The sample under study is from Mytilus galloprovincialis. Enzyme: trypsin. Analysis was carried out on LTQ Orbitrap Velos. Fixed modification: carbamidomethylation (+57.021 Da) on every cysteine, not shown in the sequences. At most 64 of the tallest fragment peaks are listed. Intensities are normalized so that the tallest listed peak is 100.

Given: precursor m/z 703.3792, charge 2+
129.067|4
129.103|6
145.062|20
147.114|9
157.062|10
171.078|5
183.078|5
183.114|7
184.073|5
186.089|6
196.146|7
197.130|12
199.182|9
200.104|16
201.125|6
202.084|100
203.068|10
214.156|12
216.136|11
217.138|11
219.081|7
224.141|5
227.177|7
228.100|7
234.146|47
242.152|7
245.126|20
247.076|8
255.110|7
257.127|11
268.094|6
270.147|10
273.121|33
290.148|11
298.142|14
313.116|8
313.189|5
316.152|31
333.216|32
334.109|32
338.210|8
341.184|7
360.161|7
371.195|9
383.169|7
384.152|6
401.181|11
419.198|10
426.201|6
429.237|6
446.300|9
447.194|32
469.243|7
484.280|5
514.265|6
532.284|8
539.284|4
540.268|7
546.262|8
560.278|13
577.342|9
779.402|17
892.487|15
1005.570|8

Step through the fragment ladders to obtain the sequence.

The precursor ion (m/z 703.3792, charge 2+) has a neutral mass of 1404.744 Da.

y ladder as read from the C-terminus, with water plus a proton (19.018) as the base:
y1 147.114: +128.096 = K
y2 234.146: +87.032 = S
y3 333.216: +99.070 = V
y4 446.300: +113.084 = L/I
y5 577.342: +131.042 = M
y7 779.402: +202.060 = a gap that fits A + M, or D + S (order open)
y8 892.487: +113.085 = L/I
y9 1005.570: +113.083 = L/I
Step from the last y ion to MH+: 400.18 = an unassigned stretch

b series from the N-terminal end, starting value H+ (1.007):
b2 145.062: +144.055 = a gap that fits G + S (order open)
b3 202.084: +57.022 = G
b4 273.121: +71.037 = A
b5 401.181: +128.060 = Q
b6 514.265: +113.084 = L/I

Partial sequence: [gap 144.055]GAQLL[gap 202.060]MLVSK. Any L could be I.

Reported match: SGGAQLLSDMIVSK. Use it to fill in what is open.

The gap of 144.055 is SG, calculated 144.053.
The gap of 202.060 is SD, calculated 202.059.
Its calculated mass is 1404.728 Da, and the precursor gives 1404.744.

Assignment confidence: very high
Annotated peaks:
| m/z | ion |
|---|---|
| 129.07 | int GA |
| 129.10 | y1-H2O+ |
| 145.06 | b2+ |
| 147.11 | y1+ |
| 183.11 | int LS-H2O |
| 184.07 | b3-H2O+ |
| 186.09 | int GGA |
| 199.18 | int LL-CO |
| 200.10 | int AQ |
| 201.13 | int LS |
| 202.08 | b3+ |
| 203.07 | int SD |
| 214.16 | int QL-CO |
| 216.14 | y2-H2O+ |
| 219.08 | int DM-CO |
| 227.18 | int LL |
| 234.15 | y2+ |
| 242.15 | int QL |
| 245.13 | a4+ |
| 247.08 | int DM |
| 255.11 | b4-H2O+ |
| 257.13 | int GAQ |
| 273.12 | b4+ |
| 298.14 | int LSD-H2O |
| 313.19 | int AQL |
| 316.15 | int LSD |
| 333.22 | y3+ |
| 334.11 | int SDM |
| 360.16 | int DMI |
| 383.17 | b5-H2O+ |
| 384.15 | b5-NH3+ |
| 401.18 | b5+ |
| 429.24 | int LLSD |
| 446.30 | y4+ |
| 447.19 | int LSDM |
| 514.27 | b6+ |
| 577.34 | y5+ |
| 779.40 | y7+ |
| 892.49 | y8+ |
| 1005.57 | y9+ |